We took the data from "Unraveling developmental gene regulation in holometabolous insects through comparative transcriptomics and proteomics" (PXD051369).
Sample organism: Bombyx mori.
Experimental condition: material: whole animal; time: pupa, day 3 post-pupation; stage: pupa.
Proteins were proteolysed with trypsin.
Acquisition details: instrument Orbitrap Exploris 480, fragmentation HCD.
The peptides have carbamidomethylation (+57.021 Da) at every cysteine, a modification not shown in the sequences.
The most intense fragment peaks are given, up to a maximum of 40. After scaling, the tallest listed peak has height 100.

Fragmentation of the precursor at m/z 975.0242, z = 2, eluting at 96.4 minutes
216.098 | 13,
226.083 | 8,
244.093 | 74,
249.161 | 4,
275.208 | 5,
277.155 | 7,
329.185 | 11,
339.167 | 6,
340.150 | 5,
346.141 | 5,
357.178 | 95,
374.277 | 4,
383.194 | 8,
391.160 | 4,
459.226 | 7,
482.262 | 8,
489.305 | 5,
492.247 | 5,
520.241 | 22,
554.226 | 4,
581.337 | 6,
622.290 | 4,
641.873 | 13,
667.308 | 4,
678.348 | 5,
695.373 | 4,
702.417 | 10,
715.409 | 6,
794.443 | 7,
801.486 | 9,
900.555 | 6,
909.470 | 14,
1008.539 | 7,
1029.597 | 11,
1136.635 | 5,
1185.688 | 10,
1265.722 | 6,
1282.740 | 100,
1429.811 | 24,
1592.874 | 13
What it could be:
1. NELYFPGVEVVNVDVKK	99%
Modified residues: none
Chemical formula: C90H141N21O27
Error: +1.7 ppm
Intensity explained: 87%
Backbone bonds with an ion: 12 of 16
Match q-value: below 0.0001
Source protein: Arylphorin subunit alpha (A0A8R2C8Y4)
Organism: Bombyx mori
Residues the ladder does not order: N1-E2, G7-V8, N12-V13
Annotated peaks:
216.098 | 13 <a2>,
226.083 | 8 <b2-18>,
244.093 | 74 <b2>,
249.161 | 4 <internal-LY-28>,
275.208 | 5 <y2>,
277.155 | 7 <internal-LY>,
329.185 | 11 <a3>,
339.167 | 6 <b3-18>,
340.150 | 5 <b3-17>,
346.141 | 5 <?>,
357.178 | 95 <b3>,
374.277 | 4 <y3>,
383.194 | 8 <internal-PGVE>,
391.160 | 4 <?>,
459.226 | 7 <?>,
482.262 | 8 <internal-PGVEV>,
489.305 | 5 <y4>,
492.247 | 5 <a4>,
520.241 | 22 <b4>,
554.226 | 4 <?>,
581.337 | 6 <?>,
622.290 | 4 <?>,
641.873 | 13 <y12^2+>,
667.308 | 4 <b5>,
678.348 | 5 <?>,
695.373 | 4 <?>,
702.417 | 10 <y6>,
715.409 | 6 <y13^2+>,
794.443 | 7 <?>,
801.486 | 9 <y7>,
900.555 | 6 <y8>,
909.470 | 14 <?>,
1008.539 | 7 <?>,
1029.597 | 11 <y9>,
1136.635 | 5 <?>,
1185.688 | 10 <y11>,
1265.722 | 6 <y12-17>,
1282.740 | 100 <y12>,
1429.811 | 24 <y13>,
1592.874 | 13 <y14>